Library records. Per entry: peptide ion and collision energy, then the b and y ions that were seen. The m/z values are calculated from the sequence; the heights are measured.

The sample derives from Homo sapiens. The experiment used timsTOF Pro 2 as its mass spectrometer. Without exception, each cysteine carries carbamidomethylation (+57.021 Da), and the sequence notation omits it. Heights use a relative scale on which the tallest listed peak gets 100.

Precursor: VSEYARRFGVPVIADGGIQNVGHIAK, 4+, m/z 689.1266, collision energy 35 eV
218.150 / 13 [y2]
331.234 / 6 [y3]
369.716 / 8 [y7++]
433.746 / 2 [y8++]
468.293 / 12 [y4]
490.288 / 9 [y9++]
518.799 / 13 [y10++]
525.314 / 25 [y5]
533.775 / 8 [b9++]
547.309 / 8 [y11++]
583.309 / 16 [b10++]
604.823 / 10 [y12++]
624.383 / 10 [y6]
631.836 / 7 [b11++]
640.341 / 11 [y13++]
681.370 / 50 [b12++]
737.912 / 74 [b13++]
738.426 / 26 [y7]
773.430 / 17 [b14++]
794.944 / 4 [y16++]
830.944 / 37 [b15++]
859.455 / 14 [b16++]
862.453 / 5 [b7]
866.484 / 14 [y8]
887.965 / 100 [b17++]
944.507 / 17 [b18++]
946.523 / 4 [y19++]
979.568 / 6 [y9]
1008.537 / 11 [b19++]
1009.521 / 5 [b8]
1036.590 / 7 [y10]
1065.558 / 7 [b20++]
1066.543 / 9 [b9]
1093.611 / 12 [y11]
1115.092 / 6 [b21++]
1143.603 / 6 [b22++]
1208.638 / 2 [y12]
1279.675 / 6 [y13]
1361.732 / 2 [b12]
1392.759 / 1 [y14]

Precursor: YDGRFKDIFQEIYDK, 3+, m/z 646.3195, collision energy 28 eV
262.140 / 40 [y2]
384.195 / 100 [b6++]
498.251 / 53 [b8++]
538.287 / 47 [y4]
571.785 / 64 [b9++]
635.814 / 54 [b10++]
667.330 / 68 [y5]
700.336 / 48 [b11++]
767.383 / 79 [b6]
795.388 / 84 [y6]
829.930 / 88 [y13++]
882.410 / 15 [b7]
942.457 / 68 [y7]
1055.541 / 37 [y8]
1170.568 / 7 [y9]

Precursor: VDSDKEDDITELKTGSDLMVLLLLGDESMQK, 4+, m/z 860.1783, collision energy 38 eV
275.171 / 2 [y2]
369.160 / 17 [y6++]
406.212 / 5 [y3]
493.244 / 24 [y4]
510.755 / 17 [y9++]
567.297 / 14 [y10++]
622.286 / 16 [y5]
624.267 / 19 [b11++]
674.299 / 23 [b6]
737.313 / 35 [y6]
789.326 / 10 [b7]
794.335 / 100 [y7]
795.381 / 13 [b14++]
795.436 / 9 [y14++]
852.949 / 34 [y15++]
904.353 / 13 [b8]
907.419 / 38 [y8]
924.921 / 20 [b17++]
924.976 / 2 [y17++]
975.500 / 9 [y18++]
981.463 / 19 [b18++]
1017.437 / 5 [b9]
1020.503 / 11 [y9]
1046.983 / 13 [b19++]
1096.089 / 5 [y20++]
1096.517 / 43 [b20++]
1133.587 / 10 [y10]
1153.059 / 23 [b21++]
1209.601 / 15 [b22++]
1246.671 / 9 [y11]
1266.143 / 17 [b23++]
1267.676 / 13 [y23++]
1345.740 / 4 [y12]
1360.611 / 11 [b12]
1488.706 / 7 [b13]

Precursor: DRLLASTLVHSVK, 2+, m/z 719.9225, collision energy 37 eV
333.213 / 77 [y3]
470.272 / 67 [y4]
569.341 / 100 [y5]
656.373 / 70 [b6]
682.425 / 68 [y6]
757.420 / 64 [b7]
870.504 / 98 [y8]
941.541 / 66 [y9]
969.573 / 75 [b9]
1106.632 / 23 [b10]
1292.732 / 32 [b12]

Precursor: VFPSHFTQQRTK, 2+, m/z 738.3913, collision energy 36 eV
404.262 / 90 [y3]
532.320 / 100 [y4]
568.288 / 35 [b5]
660.379 / 68 [y5]
761.426 / 63 [y6]
816.404 / 64 [b7]
944.462 / 52 [b8]
1045.554 / 63 [y8]
1132.586 / 39 [y9]
1229.639 / 46 [y10]

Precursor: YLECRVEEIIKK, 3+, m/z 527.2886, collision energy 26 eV
277.155 / 16 [b2]
361.668 / 4 [b5++]
388.292 / 15 [y3]
501.376 / 7 [y4]
507.819 / 24 [y8++]
540.245 / 22 [b8++]
587.834 / 21 [y9++]
630.419 / 8 [y5]
652.356 / 100 [y10++]
653.329 / 15 [b10++]
708.898 / 22 [y11++]
722.329 / 17 [b5]
759.461 / 3 [y6]
821.397 / 6 [b6]
1079.483 / 12 [b8]
1192.567 / 6 [b9]

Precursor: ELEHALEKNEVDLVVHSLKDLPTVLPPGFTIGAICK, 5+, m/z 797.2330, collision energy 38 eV
243.134 / 38 [b2]
307.143 / 46 [y2]
331.189 / 29 [y6++]
381.713 / 62 [y7++]
509.235 / 16 [b4]
532.284 / 68 [y10++]
548.286 / 37 [y5]
580.273 / 23 [b5]
580.810 / 100 [y11++]
704.341 / 61 [b12++]
737.410 / 23 [y14++]
760.883 / 71 [b13++]
762.418 / 21 [y7]
810.417 / 46 [b14++]
822.399 / 40 [b7]
909.486 / 14 [y8]
950.494 / 64 [b8]
966.508 / 69 [y9]
971.997 / 15 [b17++]
1028.539 / 44 [b18++]
1063.560 / 45 [y10]
1064.537 / 39 [b9]
1092.587 / 17 [b19++]
1150.100 / 38 [b20++]
1160.613 / 57 [y11]
1206.642 / 52 [b21++]
1273.697 / 23 [y12]
1305.692 / 25 [b23++]
1411.769 / 12 [b25++]

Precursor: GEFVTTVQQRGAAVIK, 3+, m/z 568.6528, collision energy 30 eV
260.197 / 5 [y2]
334.140 / 26 [b3]
357.735 / 4 [y7++]
421.764 / 8 [y8++]
430.302 / 4 [y4]
433.208 / 3 [b4]
485.793 / 14 [y9++]
501.340 / 2 [y5]
534.256 / 3 [b5]
535.327 / 11 [y10++]
558.361 / 3 [y6]
585.851 / 30 [y11++]
602.309 / 3 [b11++]
636.375 / 100 [y12++]
673.347 / 8 [b13++]
685.909 / 52 [y13++]
714.462 / 3 [y7]
734.372 / 4 [b7]
759.444 / 30 [y14++]
779.423 / 4 [b15++]
823.965 / 6 [y15++]
842.521 / 3 [y8]
862.430 / 5 [b8]
970.579 / 4 [y9]
990.489 / 1 [b9]
1069.648 / 2 [y10]
1170.695 / 3 [y11]
1271.743 / 2 [y12]

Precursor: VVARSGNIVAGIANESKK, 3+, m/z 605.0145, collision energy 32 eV
270.181 / 4 [b3]
275.208 / 1 [y2]
338.685 / 11 [y6++]
342.693 / 7 [b7++]
362.240 / 18 [y3]
395.227 / 9 [y7++]
399.235 / 23 [b8++]
423.738 / 10 [y8++]
426.282 / 4 [b4]
448.769 / 16 [b9++]
459.256 / 35 [y9++]
484.288 / 13 [b10++]
491.282 / 7 [y4]
508.790 / 23 [y10++]
512.799 / 9 [b11++]
513.314 / 9 [b5]
565.332 / 11 [y11++]
569.341 / 13 [b12++]
570.336 / 12 [b6]
605.325 / 8 [y5]
676.362 / 66 [y6]
684.379 / 80 [b7]
694.381 / 12 [y14++]
726.402 / 7 [b15++]
769.918 / 8 [b16++]
772.431 / 5 [y15++]
789.446 / 25 [y7]
797.463 / 100 [b8]
807.950 / 12 [y16++]
846.468 / 65 [y8]
857.484 / 10 [y17++]
896.531 / 47 [b9]
917.505 / 87 [y9]
967.568 / 10 [b10]
1016.573 / 24 [y10]
1024.590 / 30 [b11]
1137.674 / 6 [b12]

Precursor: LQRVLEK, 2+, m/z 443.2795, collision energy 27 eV
389.239 / 37 [y3]
398.251 / 68 [b3]
488.308 / 51 [y4]
497.319 / 43 [b4]
610.404 / 60 [b5]
644.409 / 100 [y5]
739.446 / 43 [b6]
772.468 / 46 [y6]

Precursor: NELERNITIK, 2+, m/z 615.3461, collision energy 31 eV
244.093 / 46 [b2]
260.197 / 53 [y2]
357.177 / 41 [b3]
361.245 / 96 [y3]
486.219 / 36 [b4]
588.372 / 41 [y5]
642.321 / 14 [b5]
744.473 / 57 [y6]
756.363 / 55 [b6]
869.448 / 83 [b7]
873.515 / 24 [y7]
970.495 / 100 [b8]
986.599 / 26 [y8]
1083.579 / 52 [b9]
1115.642 / 40 [y9]

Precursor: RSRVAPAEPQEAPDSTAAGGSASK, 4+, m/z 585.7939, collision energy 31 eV
234.145 / 24 [y2]
369.722 / 24 [b7++]
375.193 / 31 [y9++]
392.214 / 40 [y4]
434.243 / 34 [b8++]
449.235 / 12 [y5]
482.770 / 41 [b9++]
506.257 / 77 [y6]
524.749 / 54 [y12++]
546.799 / 78 [b10++]
560.267 / 29 [y13++]
577.294 / 79 [y7]
611.320 / 75 [b11++]
646.839 / 100 [b12++]
648.331 / 33 [y8]
749.379 / 17 [y9]
752.879 / 42 [b14++]
796.395 / 35 [b15++]
836.411 / 24 [y10]
837.384 / 26 [y18++]
846.919 / 27 [b16++]
882.437 / 40 [b17++]
951.438 / 17 [y11]
1048.491 / 25 [y12]

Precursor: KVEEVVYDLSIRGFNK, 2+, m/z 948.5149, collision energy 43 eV
465.246 / 43 [y4]
486.256 / 82 [b4]
585.324 / 90 [b5]
621.347 / 71 [y5]
684.393 / 68 [b6]
821.463 / 31 [y7]
847.456 / 38 [b7]
934.547 / 87 [y8]
962.483 / 63 [b8]
1075.567 / 100 [b9]
1212.637 / 57 [y10]
1275.683 / 23 [b11]
1311.706 / 96 [y11]
1410.774 / 70 [y12]
1539.817 / 62 [y13]

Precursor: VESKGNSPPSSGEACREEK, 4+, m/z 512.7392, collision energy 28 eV
400.201 / 63 [b8++]
489.719 / 87 [y8++]
501.267 / 71 [b5]
533.235 / 65 [y9++]
561.299 / 77 [y4]
625.278 / 100 [y11++]
673.804 / 60 [y12++]
702.342 / 57 [b7]
721.330 / 52 [y5]
774.341 / 83 [y14++]
792.367 / 15 [y6]
802.852 / 49 [y15++]
866.900 / 53 [y16++]
921.409 / 42 [y7]
978.431 / 29 [y8]
1065.463 / 39 [y9]
1152.495 / 33 [y10]